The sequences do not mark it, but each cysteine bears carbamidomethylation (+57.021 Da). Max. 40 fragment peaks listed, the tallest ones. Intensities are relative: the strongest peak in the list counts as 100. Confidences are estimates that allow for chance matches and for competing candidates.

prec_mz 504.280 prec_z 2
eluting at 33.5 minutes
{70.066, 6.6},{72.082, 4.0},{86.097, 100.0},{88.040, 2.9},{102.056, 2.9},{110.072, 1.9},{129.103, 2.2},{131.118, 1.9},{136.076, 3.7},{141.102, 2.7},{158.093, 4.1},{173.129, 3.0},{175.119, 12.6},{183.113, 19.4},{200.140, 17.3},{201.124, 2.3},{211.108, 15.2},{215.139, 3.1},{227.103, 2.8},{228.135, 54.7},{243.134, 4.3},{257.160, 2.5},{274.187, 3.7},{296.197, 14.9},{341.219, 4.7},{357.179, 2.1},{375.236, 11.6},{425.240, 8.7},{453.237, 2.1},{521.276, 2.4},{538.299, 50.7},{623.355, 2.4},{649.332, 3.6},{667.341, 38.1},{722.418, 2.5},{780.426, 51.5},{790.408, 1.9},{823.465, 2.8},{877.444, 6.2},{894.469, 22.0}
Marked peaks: 72.082 is immonium V; 86.097 is immonium L/I; 102.056 is immonium E; 136.076 is immonium Y; 158.093 is y1-NH3; 173.129 is int TV-CO; 175.119 is y1; 183.113 is int TV-H2O; 200.140 is a2; 201.124 is int TV; 211.108 is b2-NH3; 215.139 is int LE-CO; 228.135 is b2; 243.134 is int LE; 257.160 is y2-NH3; 274.187 is y2; 341.219 is b3; 357.179 is int NLE; 375.236 is y3; 453.237 is b4-NH3; 521.276 is y4-NH3; 538.299 is y4; 649.332 is y5-H2O; 667.341 is y5; 780.426 is y6; 877.444 is y7-NH3; 894.469 is y7
Best candidate: LNLEYTVR (99%)
Mods: none | Share of listed intensity explained: 89% | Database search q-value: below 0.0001 | From protein: Energy-dependent translational throttle protein EttA (ettA, A0A6L9JRA0) | Position in protein: 80-87 | Organism: Photorhabdus laumondii | Precursor neutral mass: 1006.545 Da | Order not shown by the fragments: none

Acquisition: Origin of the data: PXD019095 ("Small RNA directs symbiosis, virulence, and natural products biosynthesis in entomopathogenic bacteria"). Sampled organism(s): Photorhabdus laumondii. The study examines how the Hfq-dependent small RNA ArcZ controls specialized metabolite production in entomopathogenic bacteria by base-pairing with the mRNA of the repressor HexA. Label-free proteomics of bacterial cell pellets was used alongside transcriptomics to describe the regulon. Protease used: trypsin. Acquisition was done on Q Exactive.